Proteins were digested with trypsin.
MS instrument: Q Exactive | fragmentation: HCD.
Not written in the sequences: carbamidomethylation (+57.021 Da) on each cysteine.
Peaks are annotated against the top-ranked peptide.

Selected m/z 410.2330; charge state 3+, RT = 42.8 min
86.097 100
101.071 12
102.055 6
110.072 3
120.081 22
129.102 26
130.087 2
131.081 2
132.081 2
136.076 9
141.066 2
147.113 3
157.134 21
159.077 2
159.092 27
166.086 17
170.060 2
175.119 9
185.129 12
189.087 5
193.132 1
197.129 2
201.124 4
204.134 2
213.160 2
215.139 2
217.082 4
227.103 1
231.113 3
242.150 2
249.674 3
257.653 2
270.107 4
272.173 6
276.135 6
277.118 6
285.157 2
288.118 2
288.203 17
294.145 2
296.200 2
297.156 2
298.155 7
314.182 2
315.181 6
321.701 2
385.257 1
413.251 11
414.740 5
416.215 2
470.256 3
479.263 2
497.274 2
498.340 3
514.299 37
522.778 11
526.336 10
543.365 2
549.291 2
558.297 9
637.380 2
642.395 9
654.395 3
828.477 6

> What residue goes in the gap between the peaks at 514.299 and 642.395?
Subtraction gives 128.096, which matches the residue mass of lysine (K) (128.095).

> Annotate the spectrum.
{"y1": 175.12, "y2": 288.20, "y4": 514.30, "y4++": 257.65, "y5": 642.40, "y5++": 321.70, "y6": 828.48, "y6++": 414.74, "y7++": 479.26, "y8++": 522.78, "y9++": 558.30, "b2": 185.13, "y4-NH3": 497.27, "y7-H2O++": 470.26, "y9-H2O++": 549.29, "a2": 157.13, "int. AS-CO": 131.08, "int. AS-H2O": 141.07, "int. AS": 159.08, "int. SE-CO": 189.09, "int. SE": 217.08, "int. PE": 227.10, "int. ASE-H2O": 270.11, "int. ASE": 288.12, "int. WK": 315.18, "imm. L/I": 86.10, "imm. E": 102.06, "imm. W": 159.09}

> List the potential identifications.
LASEWKPEIR
Match confidence: 0.99

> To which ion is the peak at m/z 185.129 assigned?
The ion b2 gives the peak at m/z 185.129; it corresponds to the first 2 residues (LA), charge 1+.